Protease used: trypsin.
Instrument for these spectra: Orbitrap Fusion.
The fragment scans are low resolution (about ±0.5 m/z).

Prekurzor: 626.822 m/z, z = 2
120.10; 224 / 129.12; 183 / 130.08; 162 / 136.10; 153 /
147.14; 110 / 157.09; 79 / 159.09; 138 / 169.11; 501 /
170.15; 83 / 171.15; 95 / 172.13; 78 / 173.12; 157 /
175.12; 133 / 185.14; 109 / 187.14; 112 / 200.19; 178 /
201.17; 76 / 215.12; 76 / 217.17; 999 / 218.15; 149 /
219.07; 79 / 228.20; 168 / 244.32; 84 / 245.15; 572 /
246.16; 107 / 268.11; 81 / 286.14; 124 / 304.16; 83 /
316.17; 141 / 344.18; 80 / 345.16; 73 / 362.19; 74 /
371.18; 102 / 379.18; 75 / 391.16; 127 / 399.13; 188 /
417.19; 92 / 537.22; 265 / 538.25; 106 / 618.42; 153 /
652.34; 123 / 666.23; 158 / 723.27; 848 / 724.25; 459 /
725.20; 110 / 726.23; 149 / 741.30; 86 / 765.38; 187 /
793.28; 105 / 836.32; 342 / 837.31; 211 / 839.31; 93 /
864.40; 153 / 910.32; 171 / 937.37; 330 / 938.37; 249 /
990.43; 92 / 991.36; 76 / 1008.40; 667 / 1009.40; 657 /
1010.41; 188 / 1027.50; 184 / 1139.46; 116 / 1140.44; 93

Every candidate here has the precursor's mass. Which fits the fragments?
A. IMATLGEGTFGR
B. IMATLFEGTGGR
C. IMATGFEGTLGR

The answer is A, IMATLGEGTFGR. The counts of b and y ions that match are 13 for A, 10 for B and 9 for C.

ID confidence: very strong
Assigned peaks: 175.12 -> y1, 379.18 -> y3, 537.22 -> y5, 666.23 -> y6, 723.27 -> y7, 836.32 -> y8, 937.37 -> y9, 1008.40 -> y10, 1139.46 -> y11, 245.15 -> b2, 316.17 -> b3, 417.19 -> b4, 157.09 -> y1-H2O, 215.12 -> y2-NH3, 990.43 -> y10-H2O, 399.13 -> b4-H2O, 217.17 -> a2, 120.10 -> imm(F), 538.25 -> y5 isotope, 724.25 -> y7 isotope, 837.31 -> y8 isotope, 938.37 -> y9 isotope, 1140.44 -> y11 isotope